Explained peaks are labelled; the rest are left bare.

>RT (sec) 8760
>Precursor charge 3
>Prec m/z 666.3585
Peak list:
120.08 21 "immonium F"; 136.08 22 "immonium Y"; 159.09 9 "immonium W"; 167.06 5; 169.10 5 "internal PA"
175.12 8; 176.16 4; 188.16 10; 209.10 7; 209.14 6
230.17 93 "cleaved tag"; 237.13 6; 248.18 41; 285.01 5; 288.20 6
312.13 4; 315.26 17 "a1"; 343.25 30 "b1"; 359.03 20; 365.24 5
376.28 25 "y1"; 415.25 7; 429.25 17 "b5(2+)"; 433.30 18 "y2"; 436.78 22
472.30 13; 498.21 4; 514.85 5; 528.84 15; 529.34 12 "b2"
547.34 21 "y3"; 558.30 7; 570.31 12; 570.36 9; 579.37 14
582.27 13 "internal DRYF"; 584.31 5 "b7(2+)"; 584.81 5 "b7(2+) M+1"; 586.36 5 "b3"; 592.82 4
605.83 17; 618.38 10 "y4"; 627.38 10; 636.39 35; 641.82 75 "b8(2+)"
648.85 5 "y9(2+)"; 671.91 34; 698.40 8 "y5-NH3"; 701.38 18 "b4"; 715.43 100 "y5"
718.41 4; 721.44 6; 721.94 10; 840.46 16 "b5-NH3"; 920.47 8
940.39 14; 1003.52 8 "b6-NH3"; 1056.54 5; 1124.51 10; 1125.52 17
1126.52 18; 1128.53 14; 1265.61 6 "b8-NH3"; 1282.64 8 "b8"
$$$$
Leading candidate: [TMT6plex]-LWGDRYFDPANGK[TMT6plex] (99%)
PTMs: a TMT 6/10/11-plex tag on the N-terminus and a TMT 6/10/11-plex tag on K13
Chemical formula: C87[13C]8H139N21[15N]2O24
Theoretical neutral mass: 1996.0572 Da
Bond coverage: 11 of 12
Taxon: Homo sapiens
Measured neutral mass: 1996.054 Da

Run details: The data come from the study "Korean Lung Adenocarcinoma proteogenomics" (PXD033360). Taxonomy: Homo sapiens. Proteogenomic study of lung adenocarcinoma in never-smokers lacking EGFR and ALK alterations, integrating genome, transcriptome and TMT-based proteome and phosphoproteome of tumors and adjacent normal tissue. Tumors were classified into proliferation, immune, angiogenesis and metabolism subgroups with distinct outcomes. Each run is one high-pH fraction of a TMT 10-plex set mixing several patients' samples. The sample: material: lung tissue; clinical group: never-smoker lung adenocarcinoma without EGFR or ALK alteration; extract: tryptic peptides, high-pH reversed-phase fraction, global proteome; fraction: 4. Enzyme used for proteolysis: trypsin. Peptides were fragmented with HCD and the spectra were recorded on Q Exactive.